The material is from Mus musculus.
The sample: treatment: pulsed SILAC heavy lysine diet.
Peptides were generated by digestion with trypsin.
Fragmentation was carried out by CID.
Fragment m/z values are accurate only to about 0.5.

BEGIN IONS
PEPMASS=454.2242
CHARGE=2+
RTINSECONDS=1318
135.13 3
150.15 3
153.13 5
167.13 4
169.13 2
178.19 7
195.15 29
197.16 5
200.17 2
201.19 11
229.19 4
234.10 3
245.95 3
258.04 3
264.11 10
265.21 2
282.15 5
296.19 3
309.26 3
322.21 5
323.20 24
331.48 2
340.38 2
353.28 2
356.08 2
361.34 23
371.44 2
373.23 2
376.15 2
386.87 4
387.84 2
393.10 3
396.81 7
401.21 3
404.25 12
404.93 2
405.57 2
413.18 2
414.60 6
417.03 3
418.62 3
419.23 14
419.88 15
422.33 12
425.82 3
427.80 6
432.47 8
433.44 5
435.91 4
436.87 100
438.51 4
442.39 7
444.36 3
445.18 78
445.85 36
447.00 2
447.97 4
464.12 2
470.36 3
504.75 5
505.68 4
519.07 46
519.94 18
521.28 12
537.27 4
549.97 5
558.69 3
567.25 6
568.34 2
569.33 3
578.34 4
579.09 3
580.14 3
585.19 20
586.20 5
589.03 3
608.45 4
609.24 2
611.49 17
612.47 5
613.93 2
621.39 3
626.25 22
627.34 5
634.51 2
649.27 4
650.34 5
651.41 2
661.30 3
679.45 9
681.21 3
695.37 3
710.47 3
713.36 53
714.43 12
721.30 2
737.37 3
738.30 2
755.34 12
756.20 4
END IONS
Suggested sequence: GHSGMDGLK(+6)
Probability: 0.99
Theoretical neutral mass: 906.4325 Da
Precursor mass error: +1.5 ppm
Backbone bonds with an ion: 5 of 8
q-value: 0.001
Species: Mus musculus
Observed mass: 906.434 Da
What each peak is: 445.18 precursor-H2O 2+; 713.36 y7; 195.15 b2; 323.20 y3; 626.25 y6; 585.19 b6; 714.43 y7 iso1; 755.34 b8; 264.11 b3-H2O; 586.20 b6 iso1; 153.13 y1; 282.15 b3; 627.34 y6 iso1; 167.13 a2; 756.20 b8 iso1; 695.37 y7-H2O; 135.13 y1-H2O; 569.33 y5